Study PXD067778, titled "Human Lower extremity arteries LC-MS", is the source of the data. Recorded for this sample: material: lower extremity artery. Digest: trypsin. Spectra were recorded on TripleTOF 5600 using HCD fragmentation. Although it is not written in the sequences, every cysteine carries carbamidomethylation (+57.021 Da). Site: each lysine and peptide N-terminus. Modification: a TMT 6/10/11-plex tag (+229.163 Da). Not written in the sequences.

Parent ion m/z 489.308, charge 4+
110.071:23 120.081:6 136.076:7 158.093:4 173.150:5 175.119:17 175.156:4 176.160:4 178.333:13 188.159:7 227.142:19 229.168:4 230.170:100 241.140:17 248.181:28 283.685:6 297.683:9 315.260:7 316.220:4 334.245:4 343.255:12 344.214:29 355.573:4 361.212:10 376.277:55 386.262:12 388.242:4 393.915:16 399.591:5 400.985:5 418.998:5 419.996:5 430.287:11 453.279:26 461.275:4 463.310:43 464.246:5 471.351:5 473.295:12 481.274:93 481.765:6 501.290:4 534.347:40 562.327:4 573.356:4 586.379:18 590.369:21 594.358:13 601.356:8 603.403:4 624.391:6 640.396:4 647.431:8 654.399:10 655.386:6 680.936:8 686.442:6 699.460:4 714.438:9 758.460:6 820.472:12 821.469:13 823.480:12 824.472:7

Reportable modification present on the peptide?
Nope.

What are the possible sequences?
NHIIKDQLASK
Reliability: 0.99

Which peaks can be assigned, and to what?
376.277 y1; 463.310 y2; 534.347 y3; 647.431 y4; 624.391 y7^2+; 680.936 y8^2+; 344.214 b1; 481.274 b2; 241.140 b2^2+; 594.358 b3; 297.683 b3^2+; 355.573 b5^3+; 590.369 b6^2+; 393.915 b6^3+; 654.399 b7^2+; 758.460 y5-17; 464.246 b2-17; 316.220 a1; 453.279 a2; 471.351 int(IK); 473.295 int(KD); 586.379 int(IKD); 601.356 int(KDQ); 699.460 int(IIKD); 714.438 int(IKDQ); 110.071 imm H; 230.170 tag ion

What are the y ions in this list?
y1, y2, y3, y4, y7 and y8.

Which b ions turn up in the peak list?
b1, b2, b3, b5, b6 and b7.

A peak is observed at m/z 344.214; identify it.
m/z 344.214 is labelled b1, which refers to the first residue (N), charge 1+.

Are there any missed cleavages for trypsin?
Missed after K5; count 1.